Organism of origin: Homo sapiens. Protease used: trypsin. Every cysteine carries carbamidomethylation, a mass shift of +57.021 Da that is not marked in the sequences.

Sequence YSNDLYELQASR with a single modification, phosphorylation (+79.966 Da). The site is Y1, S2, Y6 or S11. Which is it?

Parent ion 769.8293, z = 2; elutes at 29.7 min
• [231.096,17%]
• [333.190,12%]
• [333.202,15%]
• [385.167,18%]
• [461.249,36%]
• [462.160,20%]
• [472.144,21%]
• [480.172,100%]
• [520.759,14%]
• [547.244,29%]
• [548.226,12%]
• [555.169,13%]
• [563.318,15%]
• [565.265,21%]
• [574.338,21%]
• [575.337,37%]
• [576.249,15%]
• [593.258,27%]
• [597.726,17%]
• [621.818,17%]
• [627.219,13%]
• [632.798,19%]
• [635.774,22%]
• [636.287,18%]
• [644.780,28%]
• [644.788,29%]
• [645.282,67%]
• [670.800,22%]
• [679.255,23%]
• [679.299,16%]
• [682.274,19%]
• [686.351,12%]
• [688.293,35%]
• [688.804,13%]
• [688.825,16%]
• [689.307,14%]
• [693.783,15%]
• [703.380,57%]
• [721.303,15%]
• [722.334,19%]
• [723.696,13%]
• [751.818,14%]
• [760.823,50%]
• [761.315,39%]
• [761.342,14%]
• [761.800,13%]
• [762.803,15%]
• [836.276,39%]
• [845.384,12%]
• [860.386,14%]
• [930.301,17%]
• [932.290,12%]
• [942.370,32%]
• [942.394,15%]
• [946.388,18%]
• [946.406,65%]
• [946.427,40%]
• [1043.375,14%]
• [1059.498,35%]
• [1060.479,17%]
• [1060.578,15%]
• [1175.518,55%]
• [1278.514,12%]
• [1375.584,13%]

The modification is assigned to Y6: YSNDLY[Phospho]ELQASR. When tested against b4 at 480.172, y7 at 946.406 and y8 at 1059.498, the placement at Y6 holds and the placement at S2 does not. A modification at Y6 accounts for b4 at 480.172, y11 2+ at 688.293 and y7 at 946.406, whereas one at Y1 does not. Looking at y4 at 461.249, y6 at 703.380 and b6 at 836.276, the match is with Y6, not with S11.

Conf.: secure, 99%
Fragment matches:
333.19  y3
461.25  y4
462.16  b4-H2O
480.17  b4
565.27  a5
574.34  y5
593.26  b5
635.77  y10-H2O 2+
644.78  y10 2+
679.30  y11-H2O 2+
686.35  y6-NH3
688.29  y11 2+
703.38  y6
760.82  precursor-H2O 2+
761.32  precursor-NH3 2+
836.28  b6
946.41  y7
1059.50  y8
1375.58  y11